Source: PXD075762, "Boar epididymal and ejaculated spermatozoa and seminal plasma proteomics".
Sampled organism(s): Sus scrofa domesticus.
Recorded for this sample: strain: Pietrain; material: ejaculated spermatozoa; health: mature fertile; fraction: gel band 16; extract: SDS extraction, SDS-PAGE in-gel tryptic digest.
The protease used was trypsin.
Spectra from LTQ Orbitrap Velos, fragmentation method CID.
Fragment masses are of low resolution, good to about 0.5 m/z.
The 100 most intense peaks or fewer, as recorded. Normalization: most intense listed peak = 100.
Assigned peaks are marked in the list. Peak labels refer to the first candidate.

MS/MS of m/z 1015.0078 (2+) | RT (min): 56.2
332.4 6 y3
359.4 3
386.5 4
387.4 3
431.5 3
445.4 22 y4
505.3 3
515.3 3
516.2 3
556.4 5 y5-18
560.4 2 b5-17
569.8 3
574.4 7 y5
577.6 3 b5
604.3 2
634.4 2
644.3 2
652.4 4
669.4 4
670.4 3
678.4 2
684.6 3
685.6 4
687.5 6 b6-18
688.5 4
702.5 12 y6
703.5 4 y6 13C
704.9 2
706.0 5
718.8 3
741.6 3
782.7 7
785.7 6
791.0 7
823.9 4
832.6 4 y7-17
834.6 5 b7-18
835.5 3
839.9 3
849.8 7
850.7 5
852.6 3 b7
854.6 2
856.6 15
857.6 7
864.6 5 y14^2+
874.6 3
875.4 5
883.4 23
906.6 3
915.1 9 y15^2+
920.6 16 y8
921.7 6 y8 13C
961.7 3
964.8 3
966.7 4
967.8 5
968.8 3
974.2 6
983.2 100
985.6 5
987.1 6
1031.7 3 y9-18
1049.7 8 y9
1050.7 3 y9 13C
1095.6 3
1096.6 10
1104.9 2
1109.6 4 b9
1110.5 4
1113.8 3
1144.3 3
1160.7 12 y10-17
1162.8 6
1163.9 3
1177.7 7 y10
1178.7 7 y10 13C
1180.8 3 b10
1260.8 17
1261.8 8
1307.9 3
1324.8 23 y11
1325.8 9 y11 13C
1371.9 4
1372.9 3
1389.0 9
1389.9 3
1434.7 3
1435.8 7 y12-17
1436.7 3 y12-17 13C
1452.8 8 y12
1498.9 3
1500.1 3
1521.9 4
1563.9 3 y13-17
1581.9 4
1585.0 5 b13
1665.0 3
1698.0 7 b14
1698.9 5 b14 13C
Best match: TVTFQQFQEAM(ox)KELGQK - very high
Modifications: oxidation on M11; Calculated monoisotopic mass: 2027.9986 Da; Mass error: +1.2 ppm; Share of listed intensity explained: 36%; Observed mass: 2028.001 Da; Order taken from the database: T1-V2, F4-Q5, G15-K17